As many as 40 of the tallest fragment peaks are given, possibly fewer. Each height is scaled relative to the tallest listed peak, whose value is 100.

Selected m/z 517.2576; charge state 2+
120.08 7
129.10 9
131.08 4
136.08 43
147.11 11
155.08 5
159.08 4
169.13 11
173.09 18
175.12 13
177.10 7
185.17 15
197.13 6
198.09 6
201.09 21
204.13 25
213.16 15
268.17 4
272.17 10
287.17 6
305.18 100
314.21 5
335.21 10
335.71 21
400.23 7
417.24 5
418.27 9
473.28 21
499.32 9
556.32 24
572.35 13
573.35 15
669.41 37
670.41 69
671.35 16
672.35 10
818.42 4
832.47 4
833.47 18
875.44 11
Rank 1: GTGFDGVQPR 0.99
Modified residues: none | Chemical formula: C44H68N14O15 | Error: +1.7 ppm | Intensity explained: 16% | Bonds covered: 7 of 9 | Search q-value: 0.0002
Fragment ions:
120.08 7 F immonium
129.10 9 none
131.08 4 a2
136.08 43 none
147.11 11 none
155.08 5 none
159.08 4 b2
169.13 11 none
173.09 18 none
175.12 13 y1
177.10 7 none
185.17 15 none
197.13 6 none
198.09 6 b3-18
201.09 21 none
204.13 25 none
213.16 15 none
268.17 4 none
272.17 10 y2
287.17 6 none
305.18 100 none
314.21 5 none
335.21 10 none
335.71 21 none
400.23 7 y3
417.24 5 none
418.27 9 none
473.28 21 none
499.32 9 none
556.32 24 y5
572.35 13 none
573.35 15 none
669.41 37 none
670.41 69 none
671.35 16 y6
672.35 10 none
818.42 4 y7
832.47 4 none
833.47 18 none
875.44 11 y8
Probable co-eluting peptide: AEYPVAVQR (2+), giving b2 201.09, y4 473.28, y5 572.35, y6 669.41, y7 832.47

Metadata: Species of origin: Moorella thermoacetica ATCC 39073. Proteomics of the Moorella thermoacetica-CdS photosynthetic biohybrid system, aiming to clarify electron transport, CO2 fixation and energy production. Recorded for this sample: strain: ATCC 39073. Digestion of the proteins employed trypsin. Instrument and fragmentation method: Orbitrap Fusion Lumos, HCD.